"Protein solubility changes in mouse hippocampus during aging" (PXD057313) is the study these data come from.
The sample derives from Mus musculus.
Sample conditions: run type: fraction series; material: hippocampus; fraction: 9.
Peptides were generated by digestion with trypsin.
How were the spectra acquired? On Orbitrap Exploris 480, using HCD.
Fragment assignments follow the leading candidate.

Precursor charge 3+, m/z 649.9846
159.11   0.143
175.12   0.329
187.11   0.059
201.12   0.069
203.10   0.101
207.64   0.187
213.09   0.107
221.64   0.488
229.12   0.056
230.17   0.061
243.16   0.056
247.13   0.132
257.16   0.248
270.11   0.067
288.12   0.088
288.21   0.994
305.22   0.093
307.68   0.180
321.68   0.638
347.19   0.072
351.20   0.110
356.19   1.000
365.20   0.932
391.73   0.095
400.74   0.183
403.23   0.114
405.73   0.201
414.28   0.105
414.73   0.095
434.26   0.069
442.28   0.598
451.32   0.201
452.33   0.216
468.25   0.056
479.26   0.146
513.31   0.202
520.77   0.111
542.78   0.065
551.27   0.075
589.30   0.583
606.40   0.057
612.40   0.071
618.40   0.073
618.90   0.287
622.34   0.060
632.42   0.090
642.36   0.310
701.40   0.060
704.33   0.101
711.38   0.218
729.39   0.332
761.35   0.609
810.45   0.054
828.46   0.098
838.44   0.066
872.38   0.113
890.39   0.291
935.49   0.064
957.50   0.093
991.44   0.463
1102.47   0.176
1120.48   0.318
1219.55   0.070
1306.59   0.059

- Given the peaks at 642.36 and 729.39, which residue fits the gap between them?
  Here the gap is 87.03, a match for serine (S) with its residue mass of 87.03.

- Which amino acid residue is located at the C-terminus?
  R = arginine.

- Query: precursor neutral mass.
  From (m/z − 1.00728) × 3 we get 1946.932 Da.

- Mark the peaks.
  internal SV-CO at 159.11, y1 at 175.12, internal SV at 187.11, internal VE-CO at 201.12, b1++ at 221.64, internal VE at 229.12, b2++ at 257.16, internal AES-H2O at 270.11, internal AES at 288.12, y2 at 288.21, intact tag at 305.22, b3++ at 321.68, b4-H2O++ at 356.19, b4++ at 365.20, y3 at 403.23, b5-H2O++ at 405.73, a1 at 414.28, b5++ at 414.73, b1 at 442.28, b6++ at 479.26, b2 at 513.31, b7-H2O++ at 520.77, y5 at 589.30, b3 at 642.36, a4 at 701.40, y6 at 704.33, b4-H2O at 711.38, b4 at 729.39, y7 at 761.35, b5-H2O at 810.45, b5 at 828.46, y8-H2O at 872.38, y8 at 890.39, b6 at 957.50, y9 at 991.44, y10-H2O at 1102.47, y10 at 1120.48, y11 at 1219.55, y12 at 1306.59

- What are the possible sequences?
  {"[+304.2071]-HAESVETEGDGEDLR": 0.99}

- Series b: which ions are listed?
  b1, b2, b3, b4, b5 and b6.